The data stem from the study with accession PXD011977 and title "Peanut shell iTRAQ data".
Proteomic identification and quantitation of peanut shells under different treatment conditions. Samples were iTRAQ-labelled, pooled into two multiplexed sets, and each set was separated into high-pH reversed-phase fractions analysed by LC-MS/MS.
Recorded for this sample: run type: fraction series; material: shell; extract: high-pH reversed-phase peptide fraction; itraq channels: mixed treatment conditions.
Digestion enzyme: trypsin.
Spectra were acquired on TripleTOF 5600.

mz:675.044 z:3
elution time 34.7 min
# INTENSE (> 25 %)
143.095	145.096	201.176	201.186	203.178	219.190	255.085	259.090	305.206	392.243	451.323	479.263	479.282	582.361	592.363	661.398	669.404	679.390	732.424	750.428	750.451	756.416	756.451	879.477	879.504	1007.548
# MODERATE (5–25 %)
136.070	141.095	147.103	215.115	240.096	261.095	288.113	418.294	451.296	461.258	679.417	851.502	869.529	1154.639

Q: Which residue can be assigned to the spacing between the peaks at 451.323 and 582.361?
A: Gap of 131.038 observed, consistent with residue mass 131.040 for methionine (M).

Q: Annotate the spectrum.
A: y1 at 451.323; y2 at 582.361; y4 at 756.416; b1 at 392.243; b2 at 479.282; b3 at 592.363; b4 at 679.390; b5 at 750.428; b6 at 879.477; b7 at 1007.548; y5-H2O at 851.502; b2-H2O at 461.258; b5-H2O at 732.424

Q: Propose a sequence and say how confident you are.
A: [+304.2054]-SSISAEQFLSSMK[+304.2054] - 0.99

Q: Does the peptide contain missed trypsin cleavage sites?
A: Count: 0.

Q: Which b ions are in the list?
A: b1, b2, b3, b4, b5, b6 and b7.

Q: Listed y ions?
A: y1, y2 and y4.